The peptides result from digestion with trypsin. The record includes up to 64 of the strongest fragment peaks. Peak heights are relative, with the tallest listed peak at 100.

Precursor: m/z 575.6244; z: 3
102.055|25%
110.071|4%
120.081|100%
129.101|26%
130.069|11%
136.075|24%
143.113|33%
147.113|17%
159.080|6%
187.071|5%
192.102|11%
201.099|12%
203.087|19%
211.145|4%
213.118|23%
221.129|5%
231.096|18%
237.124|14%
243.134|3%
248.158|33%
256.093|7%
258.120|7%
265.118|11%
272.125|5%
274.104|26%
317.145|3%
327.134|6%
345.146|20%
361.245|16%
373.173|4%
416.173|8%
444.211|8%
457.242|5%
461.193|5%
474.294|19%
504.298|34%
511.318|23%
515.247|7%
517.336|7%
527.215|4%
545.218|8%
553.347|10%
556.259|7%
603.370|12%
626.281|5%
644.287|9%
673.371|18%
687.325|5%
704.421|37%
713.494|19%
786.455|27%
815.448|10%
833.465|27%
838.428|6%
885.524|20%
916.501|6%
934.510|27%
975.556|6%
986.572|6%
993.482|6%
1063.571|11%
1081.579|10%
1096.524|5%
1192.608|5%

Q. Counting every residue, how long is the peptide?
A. 16 residues long.

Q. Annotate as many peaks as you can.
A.
* 120.081 = immonium F
* 704.421 = y6
* 248.158 = y2
* 833.465 = y7
* 934.510 = y8
* 274.104 = internal-ASD
* 129.101 = y1-18
* 102.055 = immonium E
* 147.113 = y1
* 361.245 = y3
* 603.370 = y5
* 1063.571 = y9-18
* 815.448 = y7-18
* 1081.579 = y9
* 644.287 = b7
* 444.211 = b5
* 256.093 = internal-ASD-18
* 515.247 = b6
* 916.501 = y8-18
* 1192.608 = y10-18
* 626.281 = b7-18
* 272.125 = internal-AAE
* 373.173 = b4

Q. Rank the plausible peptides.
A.
1. VASDAAEFTETELITK | firm